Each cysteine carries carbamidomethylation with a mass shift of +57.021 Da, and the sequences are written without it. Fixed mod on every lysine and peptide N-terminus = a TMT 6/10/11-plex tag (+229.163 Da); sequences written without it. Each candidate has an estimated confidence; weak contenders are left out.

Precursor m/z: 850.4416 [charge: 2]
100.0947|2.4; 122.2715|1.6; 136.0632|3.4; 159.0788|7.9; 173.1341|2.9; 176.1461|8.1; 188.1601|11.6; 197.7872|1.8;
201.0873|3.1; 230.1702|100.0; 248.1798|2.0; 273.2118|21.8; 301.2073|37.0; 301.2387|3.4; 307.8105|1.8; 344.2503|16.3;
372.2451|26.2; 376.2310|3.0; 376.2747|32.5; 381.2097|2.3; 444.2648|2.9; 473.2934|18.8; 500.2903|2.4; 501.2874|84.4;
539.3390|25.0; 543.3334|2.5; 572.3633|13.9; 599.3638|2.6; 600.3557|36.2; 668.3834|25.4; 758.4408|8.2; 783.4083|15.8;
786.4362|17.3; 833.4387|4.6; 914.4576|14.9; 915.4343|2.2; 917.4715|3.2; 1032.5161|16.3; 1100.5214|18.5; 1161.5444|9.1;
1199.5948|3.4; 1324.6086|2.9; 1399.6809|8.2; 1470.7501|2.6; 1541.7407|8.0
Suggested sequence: AAEVWMDEYK
Probability: 99%
Formula: C72[13C]8H120N14[15N]2O22S
Mass error: -0.4 ppm
Share of listed intensity explained: 85%
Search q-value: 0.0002
Measured neutral mass: 1698.869 Da
Fragment ions: 376.2747 y1, 539.3390 y2, 668.3834 y3, 783.4083 y4, 914.4576 y5, 1100.5214 y6, 1199.5948 y7, 1399.6809 y9, 301.2073 b1, 372.2451 b2, 501.2874 b3, 600.3557 b4, 786.4362 b5, 917.4715 b6, 1161.5444 b8, 1324.6086 b9, 273.2118 a1, 344.2503 a2, 473.2934 a3, 572.3633 a4, 758.4408 a5, 201.0873 int AE, 230.1702 tag ion

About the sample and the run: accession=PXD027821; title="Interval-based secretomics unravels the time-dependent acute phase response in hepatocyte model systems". Sample from Homo sapiens. The digest was prepared with trypsin. Spectra were acquired on Q Exactive.